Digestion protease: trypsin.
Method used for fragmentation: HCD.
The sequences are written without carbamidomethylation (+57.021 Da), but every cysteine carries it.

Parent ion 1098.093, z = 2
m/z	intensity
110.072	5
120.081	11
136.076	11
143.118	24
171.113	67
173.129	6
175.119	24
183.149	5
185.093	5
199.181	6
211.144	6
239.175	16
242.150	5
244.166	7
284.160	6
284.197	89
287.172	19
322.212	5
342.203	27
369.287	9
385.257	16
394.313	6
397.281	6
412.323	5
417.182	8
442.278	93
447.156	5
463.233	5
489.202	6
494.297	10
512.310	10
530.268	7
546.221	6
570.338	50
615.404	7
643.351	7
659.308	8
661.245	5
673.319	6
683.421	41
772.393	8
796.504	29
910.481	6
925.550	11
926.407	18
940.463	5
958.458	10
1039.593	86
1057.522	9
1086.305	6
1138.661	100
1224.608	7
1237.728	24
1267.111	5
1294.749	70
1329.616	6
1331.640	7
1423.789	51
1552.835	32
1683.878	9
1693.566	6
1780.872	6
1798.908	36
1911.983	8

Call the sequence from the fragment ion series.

The precursor appears at m/z 1098.093 with charge 2+; its neutral mass is 2194.171 Da.

y ladder, read from the C-terminal end, beginning with water plus a proton (19.018):
y1 175.119: +156.101 = R
y3 385.257: +210.138 = tentatively L/I + P, order unknown
y4 442.278: +57.021 = G
y5 570.338: +128.060 = Q
y6 683.421: +113.083 = L/I
y7 796.504: +113.083 = L/I
y8 925.550: +129.046 = E
y9 1039.593: +114.043 = N
y10 1138.661: +99.068 = V
y11 1237.728: +99.067 = V
y12 1294.749: +57.021 = G
y13 1423.789: +129.040 = E
y14 1552.835: +129.046 = E
y15 1683.878: +131.043 = M
y16 1798.908: +115.030 = D
y17 1911.983: +113.075 = L/I
MH+ - last y ion: 283.20 = an open gap

b series | from N-terminus | start H+ (1.007):
b2 171.113: +170.106 = tentatively A + V, or G + L/I, order unknown
b3 284.197: +113.084 = L/I
b4 397.281: +113.084 = L/I
b5 512.310: +115.029 = D
b6 643.351: +131.041 = M
b7 772.393: +129.042 = E
b? 958.458: +186.065 = tentatively W, or A + D, or E + G, order unknown
b? 1057.522: +99.064 = V

Result: <170.106>LLDMEEGVVNELLQG<210.138>R, incomplete where a mass is shown. L = Leu or Ile.

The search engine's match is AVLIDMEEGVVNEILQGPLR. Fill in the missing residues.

170.106: AV, 170.106 by calculation
210.138: PL, 210.137 by calculation
Whole peptide: calculated 2194.167 Da, measured 2194.171.

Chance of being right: 99%
Fragment ions: 1138.661 y10, 442.278 y4, 284.197 b3, 1039.593 y9, 1294.749 y12, 171.113 b2, 1423.789 y13, 570.338 y5, 683.421 y6, 1798.908 y16, 1552.835 y14, 796.504 y7, 342.203 internal LID, 175.119 y1, 1237.728 y11, 143.118 a2, 385.257 y3, 925.550 y8, 958.458 b9, 494.297 b5-H2O, 512.310 b5, 1057.522 b10, 1683.878 y15, 369.287 a4, 772.393 b7, 1911.983 y17, 643.351 b6, 397.281 b4, 489.202 internal IDME, 211.144 internal PL, 183.149 internal PL-CO, 447.156 internal MEEG, 242.150 internal LQ